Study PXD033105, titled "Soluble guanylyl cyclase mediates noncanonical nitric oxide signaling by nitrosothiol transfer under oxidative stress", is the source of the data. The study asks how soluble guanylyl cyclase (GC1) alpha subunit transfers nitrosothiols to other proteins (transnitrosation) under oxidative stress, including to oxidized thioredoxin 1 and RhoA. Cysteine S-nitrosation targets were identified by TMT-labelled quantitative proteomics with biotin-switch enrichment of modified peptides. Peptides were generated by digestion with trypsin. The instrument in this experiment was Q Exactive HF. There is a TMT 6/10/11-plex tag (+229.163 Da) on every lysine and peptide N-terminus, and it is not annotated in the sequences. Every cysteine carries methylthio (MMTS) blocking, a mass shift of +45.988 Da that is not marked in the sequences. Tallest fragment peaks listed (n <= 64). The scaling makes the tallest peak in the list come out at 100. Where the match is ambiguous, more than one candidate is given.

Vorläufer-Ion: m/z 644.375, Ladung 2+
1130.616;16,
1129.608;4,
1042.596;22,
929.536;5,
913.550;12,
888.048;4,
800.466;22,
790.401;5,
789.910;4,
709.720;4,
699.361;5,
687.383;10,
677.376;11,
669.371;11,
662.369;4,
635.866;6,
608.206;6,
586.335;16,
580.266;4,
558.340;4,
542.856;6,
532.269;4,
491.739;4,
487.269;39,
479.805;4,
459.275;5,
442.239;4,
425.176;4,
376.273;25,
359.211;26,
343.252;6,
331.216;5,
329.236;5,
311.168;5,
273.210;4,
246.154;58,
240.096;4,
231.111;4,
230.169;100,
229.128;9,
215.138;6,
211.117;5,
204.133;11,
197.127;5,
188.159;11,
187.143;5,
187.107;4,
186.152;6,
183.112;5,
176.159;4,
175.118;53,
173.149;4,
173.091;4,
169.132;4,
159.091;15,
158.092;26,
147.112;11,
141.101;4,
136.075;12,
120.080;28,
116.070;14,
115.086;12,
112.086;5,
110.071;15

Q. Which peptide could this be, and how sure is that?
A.
1) EQVTLLEAR - secure

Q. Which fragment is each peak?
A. y1 = 175.118, y2 = 246.154, y8 = 929.536, b1 = 359.211, b2 = 487.269, b3 = 586.335, b4 = 687.383, b5 = 800.466, b6 = 913.550, b7 = 1042.596, y1-NH3 = 158.092, y2-NH3 = 229.128, b4-H2O = 669.371, a1 = 331.216, a2 = 459.275, a3 = 558.340, precursor-NH3^2 = 635.866, int(TL-CO) = 187.143, int(TL-H2O) = 197.127, int(TL) = 215.138, imm. R-NH3 = 112.086, tag ion = 230.169

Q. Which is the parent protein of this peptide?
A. Coiled-coil and C2 domain-containing protein 1B (Cc2d1b, Q8BRN9, Mus musculus), residues 525 to 533 (other genes whose proteins hold it: 1).

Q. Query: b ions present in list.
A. b1, b2, b3, b4, b5, b6 and b7.

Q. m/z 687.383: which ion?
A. Peak at m/z 687.383, assigned b4: the first 4 residues (EQVT), charge 1+.

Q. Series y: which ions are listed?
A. y1, y2 and y8.